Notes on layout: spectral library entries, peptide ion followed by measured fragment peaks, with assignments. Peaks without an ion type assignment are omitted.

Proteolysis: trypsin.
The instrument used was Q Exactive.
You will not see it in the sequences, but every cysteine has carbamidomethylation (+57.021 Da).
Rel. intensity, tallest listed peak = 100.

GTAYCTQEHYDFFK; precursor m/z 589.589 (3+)
101.070;26 "imm Q"
110.072;33 "imm H"
120.081;61 "imm F"
129.103;56 "y1-H2O"
131.082;16 "a2"
133.043;10 "imm C(cam)"
136.076;100 "imm Y"
141.066;22 "b2-H2O"
147.113;34 "y1"
159.077;9 "b2"
212.103;14 "b3-H2O"
230.115;2 "b3"
294.182;9 "y2"
424.219;6 "y3-NH3"
441.248;13 "y3"
556.285;3 "y4"
856.389;5 "y6"
Confidence: secure, 99%

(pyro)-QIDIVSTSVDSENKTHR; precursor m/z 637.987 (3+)
101.071;4 "imm Q"
110.072;20 "imm H"
175.119;44 "y1"
197.128;28 "a2"
225.123;20 "b2"
312.180;5 "y2"
340.150;33 "b3"
413.224;18 "y3"
425.240;43 "a4"
436.221;8 "y7++"
453.233;8 "b4"
493.733;7 "y8++"
628.301;6 "y11-H2O++"
655.361;8 "y5"
671.818;9 "y12-H2O++"
871.434;29 "y7"
986.465;100 "y8"
1085.538;15 "y9"
1172.572;36 "y10"
1360.639;29 "y12"
Confidence: secure, 99%

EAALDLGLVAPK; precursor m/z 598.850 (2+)
102.056;19 "a1"
129.103;100 "y1-H2O"
130.087;9 "y1-NH3"
147.113;27 "y1"
173.092;42 "a2"
183.077;20 "b2-H2O"
201.087;44 "b2"
244.166;75 "y2"
254.114;10 "b3-H2O"
270.182;12 "internal GLV"
272.125;18 "b3"
284.196;5 "internal LGL"
286.140;13 "internal DLG"
300.157;17 "internal ALD"
315.204;50 "y3"
383.265;4 "internal LGLV"
399.225;15 "internal LDLG"
414.273;12 "y4"
482.225;5 "b5-H2O"
527.358;6 "y5"
584.378;23 "y6"
697.460;15 "y7"
812.490;40 "y8"
925.578;5 "y9"
996.611;7 "y10"
Confidence: secure, 99%

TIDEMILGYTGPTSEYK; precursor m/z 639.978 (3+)
104.053;9 "imm M"
129.102;20 "y1-H2O"
130.086;6 "y1-NH3"
136.076;100 "imm Y"
143.118;5 "internal LG-CO"
147.113;13 "y1"
159.076;3 "internal TG"
171.113;13 "internal LG"
187.144;72 "a2"
201.123;4 "internal ID-CO"
215.139;15 "b2"
217.082;3 "internal SE"
229.119;3 "internal ID"
245.077;35 "internal DE"
256.128;3 "internal TGP"
265.118;3 "internal YT"
286.140;4 "internal PTS"
310.176;16 "y2"
330.166;3 "b3"
362.680;3 "y6++"
376.117;15 "internal DEM"
439.216;3 "y3"
459.211;6 "b4"
489.199;5 "internal IDEM"
526.249;8 "y4"
572.238;5 "b5-H2O"
590.249;5 "b5"
627.303;5 "y5"
724.350;18 "y6"
781.368;12 "y7"
882.412;6 "y8"
Confidence: secure, 99%

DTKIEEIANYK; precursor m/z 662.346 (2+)
102.055;1 "imm E"
129.103;100 "y1-H2O"
130.087;8 "y1-NH3"
136.076;18 "imm Y"
147.113;12 "y1"
185.129;2 "internal IA"
186.088;2 "internal AN"
189.087;5 "a2"
212.140;2 "internal TK-H2O"
215.140;2 "internal IE-CO"
217.083;2 "b2"
230.150;7 "internal TK"
243.134;4 "internal IE"
259.093;5 "internal EE"
292.166;2 "y2-H2O"
299.172;2 "internal IAN"
310.177;11 "y2"
327.165;4 "b3-H2O"
354.166;2 "internal IEE-H2O"
372.177;9 "internal IEE"
407.193;4 "y3-NH3"
424.221;10 "y3"
440.251;2 "b4-H2O"
443.215;3 "internal EEIA"
458.262;7 "b4"
478.236;2 "y4-NH3"
495.260;9 "y4"
500.274;1 "internal KIEE"
554.308;4 "y9++"
587.303;2 "b5"
608.343;5 "y5"
716.353;2 "b6"
737.381;2 "y6"
848.415;2 "y7-H2O"
866.425;17 "y7"
979.509;14 "y8"
Confidence: secure, 99%

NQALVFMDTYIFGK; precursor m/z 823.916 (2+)
101.071;8 "imm Q"
104.053;10 "imm M"
120.081;29 "imm F"
129.102;13 "y1-H2O"
130.086;6 "y1-NH3"
136.076;24 "imm Y"
147.113;12 "y1"
187.108;18 "y2-NH3"
204.135;19 "y2"
226.082;45 "b2-NH3"
243.109;100 "b2"
284.196;3 "internal ALV"
296.134;4 "b3-H2O"
297.119;21 "b3-NH3"
314.146;83 "b3"
330.113;3 "internal MDT-H2O"
348.122;5 "internal MDT"
351.203;34 "y3"
362.134;7 "internal DTY-H2O"
380.144;6 "internal DTY"
394.143;9 "internal FMD"
410.204;5 "b4-NH3"
427.231;11 "b4"
464.288;15 "y4"
493.233;4 "internal DTYI"
495.192;3 "internal FMDT"
627.350;3 "y5"
728.396;7 "y6"
843.426;7 "y7"
974.462;4 "y8"
1121.523;13 "y9"
Confidence: secure, 99%